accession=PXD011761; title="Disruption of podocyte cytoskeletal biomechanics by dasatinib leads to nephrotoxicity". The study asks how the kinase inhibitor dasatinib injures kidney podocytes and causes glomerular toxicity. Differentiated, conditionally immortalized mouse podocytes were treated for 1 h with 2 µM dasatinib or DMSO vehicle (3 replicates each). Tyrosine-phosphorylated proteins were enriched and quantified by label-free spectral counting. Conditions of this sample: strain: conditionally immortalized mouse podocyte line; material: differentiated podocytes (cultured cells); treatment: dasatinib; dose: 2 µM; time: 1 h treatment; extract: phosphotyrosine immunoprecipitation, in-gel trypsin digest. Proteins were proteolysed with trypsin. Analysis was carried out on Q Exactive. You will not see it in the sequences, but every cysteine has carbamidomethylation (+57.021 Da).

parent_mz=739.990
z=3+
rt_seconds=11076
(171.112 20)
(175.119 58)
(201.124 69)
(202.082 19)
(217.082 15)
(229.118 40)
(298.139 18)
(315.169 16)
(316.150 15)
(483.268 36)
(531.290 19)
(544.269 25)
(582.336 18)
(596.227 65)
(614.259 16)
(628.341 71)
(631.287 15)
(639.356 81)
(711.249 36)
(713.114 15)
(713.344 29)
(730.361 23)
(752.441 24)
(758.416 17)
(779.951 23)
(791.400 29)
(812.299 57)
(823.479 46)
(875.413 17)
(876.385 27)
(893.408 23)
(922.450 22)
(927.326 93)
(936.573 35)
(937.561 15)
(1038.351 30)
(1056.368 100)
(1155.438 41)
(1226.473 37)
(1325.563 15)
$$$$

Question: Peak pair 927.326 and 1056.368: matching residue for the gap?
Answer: The step is 129.042; glutamate (E) has residue mass 129.043 and matches it.

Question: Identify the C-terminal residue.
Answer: R, arginine.

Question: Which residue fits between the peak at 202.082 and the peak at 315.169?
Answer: The difference is 113.087, which corresponds to leucine or isoleucine (L/I), residue mass 113.084.

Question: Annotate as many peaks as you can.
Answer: y1 +R = 175.12, y4 +CCT = 596.23, y5 +D = 711.25, y6 +T = 812.30, y7 +D = 927.33, y8 +E = 1056.37, y9 +V = 1155.44, y10 +A = 1226.47, y11 +V = 1325.56, b2 +NS = 202.08, b3 +L = 315.17, b6 +GQM = 631.29, b7 +V = 730.36, b8 +Y = 893.41, y8-H2O = 1038.35, b3-NH3 = 298.14, b6-NH3 = 614.26, b8-H2O = 875.41, b8-NH3 = 876.39, int LG = 171.11, int SL = 201.12, int DT = 217.08

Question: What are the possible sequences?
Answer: NSLGQMVYVAVEDTDCCTR (99%)
Apparently also in the isolation window: DLYANTVLSGGTTMYPGIADR [z=3] - b2 = 229.12, y5 = 531.29, y6 = 628.34, y7 = 791.40, y8 = 922.45